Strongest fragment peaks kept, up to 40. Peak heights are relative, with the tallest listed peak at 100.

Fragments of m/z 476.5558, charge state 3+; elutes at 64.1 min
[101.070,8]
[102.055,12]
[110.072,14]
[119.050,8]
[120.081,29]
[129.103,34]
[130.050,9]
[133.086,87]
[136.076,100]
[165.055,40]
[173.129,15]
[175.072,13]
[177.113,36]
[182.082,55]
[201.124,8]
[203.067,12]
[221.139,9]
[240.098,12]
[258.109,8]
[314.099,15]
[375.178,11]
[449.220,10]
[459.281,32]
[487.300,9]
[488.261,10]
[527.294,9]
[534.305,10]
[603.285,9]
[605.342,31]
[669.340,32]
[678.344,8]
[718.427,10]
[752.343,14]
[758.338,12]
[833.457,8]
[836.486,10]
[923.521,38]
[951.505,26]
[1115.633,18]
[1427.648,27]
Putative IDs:
#1 DSEQADIARM(+15.99)LY (90%)
Molecular formula: C59H94N16O23S
Monoisotopic mass: 1426.6398 Da
Precursor error: +4.0 ppm
Backbone bonds with an ion: 4 of 11
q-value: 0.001
Source protein: Zinc finger MYND domain-containing protein 11 (ZMYND11, Q15326)
Residues: 234-245
Organism: Homo sapiens
Residues whose order the peaks leave open: D1-S2, E3-A5, D6-I7, A8-L11
Matched peaks:
101.07  Imm-Q
102.06  Imm-E
136.08  Imm-Y
175.07  a2
182.08  y1
203.07  b2
314.10  b3-H2O
375.18  int(ARM(+15.99))
449.22  y7²⁺
534.31  y4-CH4SO
605.34  y5-CH4SO
669.34  y5
718.43  y6-CH4SO
833.46  y7-CH4SO
1427.65  parent

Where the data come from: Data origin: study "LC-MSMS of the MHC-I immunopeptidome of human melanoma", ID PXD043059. Origin (species): Homo sapiens. Sample details: extract: MHC class I immunoprecipitated peptides. Keep in mind that nobody digested this sample with a protease before measuring it. Instrument used: orbitrap.